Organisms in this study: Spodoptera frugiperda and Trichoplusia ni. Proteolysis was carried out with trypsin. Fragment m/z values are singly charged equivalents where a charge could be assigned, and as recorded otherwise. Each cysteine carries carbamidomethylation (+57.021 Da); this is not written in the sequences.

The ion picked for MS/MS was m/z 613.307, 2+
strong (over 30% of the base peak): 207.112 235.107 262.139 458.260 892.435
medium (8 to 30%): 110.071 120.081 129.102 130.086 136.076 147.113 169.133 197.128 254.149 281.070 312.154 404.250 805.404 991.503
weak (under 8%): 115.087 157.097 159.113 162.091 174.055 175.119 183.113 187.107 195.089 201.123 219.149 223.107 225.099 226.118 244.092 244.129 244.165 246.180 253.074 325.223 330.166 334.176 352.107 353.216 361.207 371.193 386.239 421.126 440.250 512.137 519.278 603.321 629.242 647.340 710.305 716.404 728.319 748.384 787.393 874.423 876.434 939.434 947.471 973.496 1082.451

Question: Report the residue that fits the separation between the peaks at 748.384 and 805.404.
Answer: That is a gap of 57.020, so it matches glycine (G) (residue mass 57.021).

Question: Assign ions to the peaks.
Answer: 147.113 (y1+ +K); 246.180 (y2+ +V); 404.250 (y4+ +GT); 519.278 (y5+ +D); 647.340 (y6+ +Q); 748.384 (y7+ +T); 805.404 (y8+ +G); 892.435 (y9+ +S); 991.503 (y10+ +V); 235.107 (b2+ +SF); 334.176 (b3+ +V); 129.102 (y1-H2O+); 130.086 (y1-NH3+); 386.239 (y4-H2O+); 787.393 (y8-H2O+); 874.423 (y9-H2O+); 973.496 (y10-H2O+); 207.112 (a2+); 159.113 (int(VS-CO)); 183.113 (int(TV-H2O)); 187.107 (int(VS)); 201.123 (int(TV)); 226.118 (int(VSG-H2O)); 244.092 (int(QD)); 244.129 (int(VSG)); 120.081 (imm(F))

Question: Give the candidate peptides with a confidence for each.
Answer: SFVSGTQDGTVK (high, 99%)

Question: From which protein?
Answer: SFRICE_001170 (SFRICE_001170, A0A2H1WS83, Spodoptera frugiperda), residues 81 to 92; number of other genes with the same peptide: 1.

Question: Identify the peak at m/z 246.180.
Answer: The peak at m/z 246.180 comes from y2+, that is, the last 2 residues (VK), charge 1+.

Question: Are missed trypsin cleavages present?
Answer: Count: 0.

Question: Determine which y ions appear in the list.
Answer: y1, y2, y4, y5, y6, y7, y8, y9 and y10.